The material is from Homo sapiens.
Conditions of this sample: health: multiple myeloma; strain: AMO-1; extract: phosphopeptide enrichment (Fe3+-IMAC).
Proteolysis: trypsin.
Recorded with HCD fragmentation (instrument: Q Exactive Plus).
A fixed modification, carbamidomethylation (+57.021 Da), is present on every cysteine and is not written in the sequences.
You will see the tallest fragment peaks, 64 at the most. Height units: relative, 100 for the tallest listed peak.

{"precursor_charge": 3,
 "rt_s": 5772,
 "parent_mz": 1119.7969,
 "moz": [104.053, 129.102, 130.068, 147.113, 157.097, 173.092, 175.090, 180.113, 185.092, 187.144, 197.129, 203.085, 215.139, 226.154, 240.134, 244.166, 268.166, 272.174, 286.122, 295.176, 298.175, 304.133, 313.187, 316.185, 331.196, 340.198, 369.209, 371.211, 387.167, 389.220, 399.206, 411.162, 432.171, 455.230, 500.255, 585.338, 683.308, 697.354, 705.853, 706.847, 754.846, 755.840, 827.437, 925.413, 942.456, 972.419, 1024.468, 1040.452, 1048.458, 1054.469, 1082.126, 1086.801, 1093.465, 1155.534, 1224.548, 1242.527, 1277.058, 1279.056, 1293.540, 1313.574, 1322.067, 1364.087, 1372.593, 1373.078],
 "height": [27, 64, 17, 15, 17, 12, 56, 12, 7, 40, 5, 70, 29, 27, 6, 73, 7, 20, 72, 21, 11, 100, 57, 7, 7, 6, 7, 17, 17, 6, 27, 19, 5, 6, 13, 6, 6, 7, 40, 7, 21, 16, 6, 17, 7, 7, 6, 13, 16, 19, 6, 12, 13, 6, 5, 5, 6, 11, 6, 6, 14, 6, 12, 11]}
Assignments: y1 147.113, y2 244.166, y3 411.162, y6 683.308, y8 925.413, b2 203.085, b3 304.133, b14(2+) 755.840, y1-H2O 129.102, y2-H2O 226.154, y3-H3PO4 313.187, y3-H3PO4(2+) 157.097, y6-H3PO4 585.338, y8-H3PO4 827.437, y9-H3PO4 942.456, b3-H2O 286.122, b4-H2O 399.206, b5-H2O 500.255, b14-H3PO4(2+) 706.847, a2 175.090, parent-H3PO4(3+) 1086.801, internal AT 173.092, internal TL-CO 187.144, internal TL-H2O 197.129, internal TL 215.139, internal TLT-H2O 298.175, internal TLT 316.185, internal KPN 340.198, internal PNKDLE 697.354, imm(M) 104.053
Best hit: MATLTS(ph)GGEKPNKDLESCSDDDNQGSKS(ph)PK at M+1, probability 45%; else MATLT(ph)SGGEKPNKDLESCSDDDNQGSKS(ph)PK at M+1, probability 25%; else MATLTSGGEKPNKDLESCS(ph)DDDNQGSKS(ph)PK at M+1, probability 10%; else MATLTSGGEKPNKDLES(ph)CSDDDNQGSKS(ph)PK at M+1, probability 10%
Same sequence; the site is what is uncertain.
Protein match: G patch domain-containing protein 4 (GPATCH4, Q5T3I0)
Organism: Homo sapiens
Measured neutral mass: 3356.369 Da (M+1 peak)